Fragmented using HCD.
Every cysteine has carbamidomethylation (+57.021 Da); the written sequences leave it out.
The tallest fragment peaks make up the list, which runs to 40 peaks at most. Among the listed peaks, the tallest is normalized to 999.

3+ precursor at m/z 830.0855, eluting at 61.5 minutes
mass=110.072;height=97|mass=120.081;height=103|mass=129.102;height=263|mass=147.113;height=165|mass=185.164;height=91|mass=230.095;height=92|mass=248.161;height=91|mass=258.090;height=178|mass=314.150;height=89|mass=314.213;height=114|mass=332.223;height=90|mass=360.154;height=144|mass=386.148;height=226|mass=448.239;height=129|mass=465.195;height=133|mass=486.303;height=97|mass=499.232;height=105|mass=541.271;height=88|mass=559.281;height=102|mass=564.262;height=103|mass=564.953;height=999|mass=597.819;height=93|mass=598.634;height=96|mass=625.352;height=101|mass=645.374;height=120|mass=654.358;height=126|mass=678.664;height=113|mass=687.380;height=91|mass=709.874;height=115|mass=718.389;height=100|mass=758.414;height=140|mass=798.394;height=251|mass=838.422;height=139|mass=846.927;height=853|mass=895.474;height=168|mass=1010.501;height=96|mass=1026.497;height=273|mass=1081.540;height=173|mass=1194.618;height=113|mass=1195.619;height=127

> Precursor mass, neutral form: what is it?
2487.235 Da, found by subtracting 1.00728 from the m/z and multiplying the difference by 3.

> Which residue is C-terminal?
Lysine [K].

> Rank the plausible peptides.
{"AYGKQFTPCQLLADHANSPNKK": "very high"}

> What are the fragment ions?
110.07 (imm(H)); 120.08 (imm(F)); 129.10 (y1-18); 147.11 (y1); 230.10 (int PC-28); 258.09 (int PC); 386.15 (int PCQ); 448.24 (y8^2+); 486.30 (y4); 499.23 (int PCQL); 541.27 (y10^2+); 597.82 (y11^2+); 654.36 (y12^2+); 687.38 (y6); 709.87 (y13-17^2+); 718.39 (y13^2+); 758.41 (y7); 798.39 (y14^2+); 838.42 (y15-17^2+); 846.93 (y15^2+); 895.47 (y8); 1010.50 (y9); 1026.50 (y18-17^2+); 1081.54 (y10); 1194.62 (y11); 1195.62 (y11 M+1)

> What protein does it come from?
Trifunctional enzyme subunit alpha, mitochondrial (HADHA, P40939), residues 739 to 760.

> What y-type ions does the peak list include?
y1, y4, y6, y7, y8, y9, y10, y11, y12, y13, y14 and y15.